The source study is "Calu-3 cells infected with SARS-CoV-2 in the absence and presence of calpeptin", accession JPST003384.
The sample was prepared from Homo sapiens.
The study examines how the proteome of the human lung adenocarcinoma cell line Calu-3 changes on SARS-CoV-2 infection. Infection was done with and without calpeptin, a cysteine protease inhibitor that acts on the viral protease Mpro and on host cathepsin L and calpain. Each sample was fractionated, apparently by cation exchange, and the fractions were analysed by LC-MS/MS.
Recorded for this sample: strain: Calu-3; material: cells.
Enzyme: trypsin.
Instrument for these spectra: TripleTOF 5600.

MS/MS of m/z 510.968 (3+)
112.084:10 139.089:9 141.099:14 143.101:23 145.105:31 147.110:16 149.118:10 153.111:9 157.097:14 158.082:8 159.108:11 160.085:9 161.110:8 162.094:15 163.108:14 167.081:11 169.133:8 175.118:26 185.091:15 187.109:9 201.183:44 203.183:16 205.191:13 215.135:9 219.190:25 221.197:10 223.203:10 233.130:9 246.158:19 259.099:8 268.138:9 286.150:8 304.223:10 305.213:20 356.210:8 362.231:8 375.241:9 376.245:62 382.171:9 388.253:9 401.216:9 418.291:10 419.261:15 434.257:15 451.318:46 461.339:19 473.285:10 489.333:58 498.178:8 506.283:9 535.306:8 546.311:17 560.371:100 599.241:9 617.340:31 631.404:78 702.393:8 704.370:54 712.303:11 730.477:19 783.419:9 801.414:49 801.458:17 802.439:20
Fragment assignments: 175.118 y1, 617.340 y6, 704.370 y7, 801.414 y8, 401.216 y8(2+), 376.245 b1, 489.333 b2, 560.371 b3, 631.404 b4, 730.477 b5, 286.150 y2-17, 783.419 y8-18, 461.339 a2, 157.097 int. PS-28, 167.081 int. PS-18, 185.091 int. PS, 187.109 int. SV, 305.213 cleaved tag
Call: (+304.21)-ALAAVPSAGSVQR (confidence 0.99)
Monoisotopic mass: 1529.8832 Da | Cleavages seen: 8 of 12 | Observed mass: 1529.882 Da